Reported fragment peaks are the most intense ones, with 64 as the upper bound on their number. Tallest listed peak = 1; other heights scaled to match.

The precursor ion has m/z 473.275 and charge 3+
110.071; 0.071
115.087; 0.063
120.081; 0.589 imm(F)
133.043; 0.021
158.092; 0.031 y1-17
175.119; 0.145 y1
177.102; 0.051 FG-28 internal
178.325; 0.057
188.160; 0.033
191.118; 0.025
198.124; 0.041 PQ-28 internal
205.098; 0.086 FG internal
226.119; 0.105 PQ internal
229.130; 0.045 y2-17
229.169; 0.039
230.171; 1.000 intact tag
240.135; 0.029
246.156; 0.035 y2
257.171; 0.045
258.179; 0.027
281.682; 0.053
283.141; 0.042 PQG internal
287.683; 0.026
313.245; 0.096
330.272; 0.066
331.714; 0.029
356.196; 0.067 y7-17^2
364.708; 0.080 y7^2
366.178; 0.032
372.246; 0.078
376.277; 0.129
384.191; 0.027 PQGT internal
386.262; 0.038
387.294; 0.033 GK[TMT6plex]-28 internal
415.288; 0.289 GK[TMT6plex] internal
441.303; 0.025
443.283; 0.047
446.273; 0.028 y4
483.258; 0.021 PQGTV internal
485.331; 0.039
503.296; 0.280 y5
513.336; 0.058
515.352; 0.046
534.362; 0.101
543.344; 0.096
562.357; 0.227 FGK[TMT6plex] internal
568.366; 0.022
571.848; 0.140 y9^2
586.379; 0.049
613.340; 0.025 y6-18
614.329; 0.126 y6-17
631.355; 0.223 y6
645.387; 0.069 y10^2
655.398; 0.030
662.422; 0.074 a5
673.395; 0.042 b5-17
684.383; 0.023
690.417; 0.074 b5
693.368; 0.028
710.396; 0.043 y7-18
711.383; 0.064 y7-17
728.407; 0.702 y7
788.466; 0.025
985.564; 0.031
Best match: GAFGK[TMT6plex]PQGTVAR
Confidence: near certain
Measured neutral mass: 1416.803 Da; Stretches of unproven order: G1-A2, G4-K5, T9-V10

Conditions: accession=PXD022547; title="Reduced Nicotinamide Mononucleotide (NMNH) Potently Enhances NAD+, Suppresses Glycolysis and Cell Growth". Species: Homo sapiens. Recorded for this sample: material: cultured cells. Protease for the digest: trypsin. How were the spectra acquired? On Orbitrap Fusion Lumos, using HCD.